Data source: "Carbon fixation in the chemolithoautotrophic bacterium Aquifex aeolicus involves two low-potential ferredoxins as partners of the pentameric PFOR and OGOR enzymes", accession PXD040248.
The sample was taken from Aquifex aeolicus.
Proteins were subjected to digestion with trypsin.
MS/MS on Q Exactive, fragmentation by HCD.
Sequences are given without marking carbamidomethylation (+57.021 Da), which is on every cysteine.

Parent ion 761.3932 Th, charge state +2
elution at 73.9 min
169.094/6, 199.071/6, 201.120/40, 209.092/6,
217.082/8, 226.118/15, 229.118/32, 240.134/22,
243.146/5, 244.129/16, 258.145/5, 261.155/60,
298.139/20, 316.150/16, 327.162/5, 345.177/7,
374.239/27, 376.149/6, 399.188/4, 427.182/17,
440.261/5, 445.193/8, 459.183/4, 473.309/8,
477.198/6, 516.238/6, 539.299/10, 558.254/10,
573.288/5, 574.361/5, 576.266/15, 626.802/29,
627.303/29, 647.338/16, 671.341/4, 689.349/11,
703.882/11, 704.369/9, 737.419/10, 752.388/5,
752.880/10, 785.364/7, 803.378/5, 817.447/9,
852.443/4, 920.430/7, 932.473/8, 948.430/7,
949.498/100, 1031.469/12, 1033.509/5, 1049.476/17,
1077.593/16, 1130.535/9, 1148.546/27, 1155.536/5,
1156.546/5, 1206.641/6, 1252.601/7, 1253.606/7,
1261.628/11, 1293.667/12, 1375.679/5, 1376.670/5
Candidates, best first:
1. DLSEKPDYTVINK | near certain
Explained intensity: 75% | Cleavages seen: 12 of 12 | Taxon: Aquifex aeolicus | Measured neutral mass: 1520.772 Da | Residues whose order the peaks leave open: none
Annotated peaks: 199.071 is int SE-H2O; 217.082 is int SE; 229.118 is b2; 240.134 is int EK-H2O; 243.146 is y2-H2O; 244.129 is y2-NH3; 258.145 is int EK; 261.155 is y2; 298.139 is b3-H2O; 316.150 is b3; 327.162 is b6-NH3(2+); 345.177 is int SEK; 374.239 is y3; 376.149 is int PDY; 427.182 is b4-H2O; 445.193 is b4; 473.309 is y4; 477.198 is int PDYT; 516.238 is b9-H2O(2+); 539.299 is y9(2+); 573.288 is b5; 574.361 is y5; 576.266 is int PDYTV; 647.338 is y11(2+); 689.349 is int PDYTVI; 703.882 is y12(2+); 737.419 is y6; 752.388 is prec-H2O(2+); 752.880 is prec-NH3(2+); 785.364 is b7; 852.443 is y7; 920.430 is a8; 932.473 is y8-NH3; 948.430 is b8; 949.498 is y8; 1031.469 is b9-H2O; 1049.476 is b9; 1077.593 is y9; 1130.535 is b10-H2O; 1148.546 is b10; 1206.641 is y10; 1261.628 is b11; 1293.667 is y11; 1375.679 is b12